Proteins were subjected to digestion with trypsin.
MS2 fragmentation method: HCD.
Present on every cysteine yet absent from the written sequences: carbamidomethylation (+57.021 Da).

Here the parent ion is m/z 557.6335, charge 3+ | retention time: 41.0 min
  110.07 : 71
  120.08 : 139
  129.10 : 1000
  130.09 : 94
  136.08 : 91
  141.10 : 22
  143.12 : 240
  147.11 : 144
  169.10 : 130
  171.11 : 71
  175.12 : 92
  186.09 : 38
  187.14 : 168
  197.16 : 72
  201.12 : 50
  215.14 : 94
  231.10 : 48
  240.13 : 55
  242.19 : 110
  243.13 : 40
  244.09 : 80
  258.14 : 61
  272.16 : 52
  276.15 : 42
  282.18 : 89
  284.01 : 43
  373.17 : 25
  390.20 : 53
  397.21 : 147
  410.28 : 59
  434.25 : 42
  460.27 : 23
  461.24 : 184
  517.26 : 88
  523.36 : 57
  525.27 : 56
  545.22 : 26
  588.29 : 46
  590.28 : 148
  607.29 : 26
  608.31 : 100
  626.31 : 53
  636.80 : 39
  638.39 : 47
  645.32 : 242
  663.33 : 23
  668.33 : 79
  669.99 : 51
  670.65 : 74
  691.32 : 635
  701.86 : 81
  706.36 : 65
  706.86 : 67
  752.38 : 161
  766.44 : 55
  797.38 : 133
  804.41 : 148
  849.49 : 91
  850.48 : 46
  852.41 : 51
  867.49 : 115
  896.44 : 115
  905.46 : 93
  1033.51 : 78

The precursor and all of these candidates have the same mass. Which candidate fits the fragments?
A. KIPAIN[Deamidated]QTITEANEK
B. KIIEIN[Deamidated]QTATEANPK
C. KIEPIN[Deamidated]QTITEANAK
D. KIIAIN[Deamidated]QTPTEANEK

KIPAIN[Deamidated]QTITEANEK, listed as A.

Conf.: highly likely
Ions assigned: 147.11 = y1, 276.15 = y2, 390.20 = y3, 461.24 = y4, 590.28 = y5, 691.32 = y6, 804.41 = y7, 905.46 = y8, 1033.51 = y9, 517.26 = y9^2, 242.19 = b2, 410.28 = b4, 523.36 = b5, 638.39 = b6, 766.44 = b7, 867.49 = b8, 434.25 = b8^2, 129.10 = y1-18, 130.09 = y1-17, 258.14 = y2-18, 373.17 = y3-17, 706.36 = y13-18^2, 282.18 = int(IPA), 397.21 = int(PAIN[Deamidated]), 525.27 = int(PAIN[Deamidated]Q), 626.31 = int(PAIN[Deamidated]QT), 706.86 = y13-18^2 isotope